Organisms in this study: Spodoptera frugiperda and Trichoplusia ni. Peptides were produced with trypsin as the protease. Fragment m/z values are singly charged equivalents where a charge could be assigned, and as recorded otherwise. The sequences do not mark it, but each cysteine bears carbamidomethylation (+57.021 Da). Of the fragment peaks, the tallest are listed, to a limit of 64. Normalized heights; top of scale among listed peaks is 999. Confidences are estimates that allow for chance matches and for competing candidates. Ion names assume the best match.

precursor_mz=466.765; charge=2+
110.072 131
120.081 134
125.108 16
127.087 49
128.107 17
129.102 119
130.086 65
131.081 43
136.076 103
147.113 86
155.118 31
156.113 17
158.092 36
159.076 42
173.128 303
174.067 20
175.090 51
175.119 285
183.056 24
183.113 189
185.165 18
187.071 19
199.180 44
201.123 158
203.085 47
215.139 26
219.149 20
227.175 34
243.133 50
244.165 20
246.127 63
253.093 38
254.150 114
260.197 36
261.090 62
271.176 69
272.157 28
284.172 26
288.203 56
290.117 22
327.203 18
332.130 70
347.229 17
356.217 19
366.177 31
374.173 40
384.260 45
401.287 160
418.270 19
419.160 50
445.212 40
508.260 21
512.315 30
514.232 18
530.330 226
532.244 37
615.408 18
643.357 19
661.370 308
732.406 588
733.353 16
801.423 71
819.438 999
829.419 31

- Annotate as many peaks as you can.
  y_1 175.12; y_2 288.20; y_3 401.29; y_4 530.33; y_5 661.37; y_6 732.41; y_7 819.44; b_2 201.12; b_3 272.16; b_5 532.24; y_1-NH3 158.09; y_2-NH3 271.18; y_3-NH3 384.26; y_4-H2O 512.32; y_5-H2O 643.36; y_7-H2O 801.42; b_2-H2O 183.11; b_3-H2O 254.15; b_5-H2O 514.23; a_2 173.13; a_3 244.17; internal-SA-CO 131.08; internal-SA 159.08; internal-AM-CO 175.09; internal-LI-CO 199.18; internal-AM 203.09; internal-EL-CO 215.14; internal-LI 227.18; internal-EL 243.13; internal-ME 261.09; internal-SAM 290.12; internal-AME 332.13; internal-ELI 356.22; internal-MEL 374.17; internal-SAME 419.16; internal-AMEL 445.21

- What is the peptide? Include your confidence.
  ISAMELIR 99%

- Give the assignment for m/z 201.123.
  The ion b_2 gives the peak at m/z 201.123; it corresponds to the first 2 residues (IS), charge 1+.